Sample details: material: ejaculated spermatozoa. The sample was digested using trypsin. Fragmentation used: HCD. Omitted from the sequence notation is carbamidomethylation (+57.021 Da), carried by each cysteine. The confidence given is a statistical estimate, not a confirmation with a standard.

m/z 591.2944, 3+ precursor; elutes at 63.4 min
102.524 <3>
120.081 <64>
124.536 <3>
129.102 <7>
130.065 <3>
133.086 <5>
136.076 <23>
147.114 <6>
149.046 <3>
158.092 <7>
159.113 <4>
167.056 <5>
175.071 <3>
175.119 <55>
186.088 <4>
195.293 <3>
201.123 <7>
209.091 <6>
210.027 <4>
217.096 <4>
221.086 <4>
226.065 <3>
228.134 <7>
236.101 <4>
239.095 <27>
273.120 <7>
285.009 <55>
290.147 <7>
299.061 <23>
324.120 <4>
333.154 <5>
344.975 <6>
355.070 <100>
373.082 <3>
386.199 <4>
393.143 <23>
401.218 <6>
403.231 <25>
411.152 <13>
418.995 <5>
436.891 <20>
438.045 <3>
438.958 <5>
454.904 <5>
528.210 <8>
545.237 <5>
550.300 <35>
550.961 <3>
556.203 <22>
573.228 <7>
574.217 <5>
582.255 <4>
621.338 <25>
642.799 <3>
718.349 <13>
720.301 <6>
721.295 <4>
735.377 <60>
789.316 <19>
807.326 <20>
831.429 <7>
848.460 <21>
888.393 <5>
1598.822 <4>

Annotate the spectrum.
175.12 is y1 +R | 290.15 is y2 +D | 403.23 is y3 +I | 550.30 is y4 +F | 621.34 is y5 +A | 735.38 is y6 +N | 848.46 is y7 +L | 158.09 is y1-NH3 | 273.12 is y2-NH3 | 718.35 is y6-NH3 | 209.09 is b2-NH3 | 324.12 is b3-NH3 | 411.15 is b4-NH3 | 573.23 is b5-H2O | 574.22 is b5-NH3 | 720.30 is b6-H2O | 807.33 is b7-H2O | 186.09 is int. NA | 228.13 is int. LN | 333.15 is int. NAF | 120.08 is imm. F | 136.08 is imm. Y

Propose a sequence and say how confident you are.
- QPDSYFSVLNAFIDR | 99%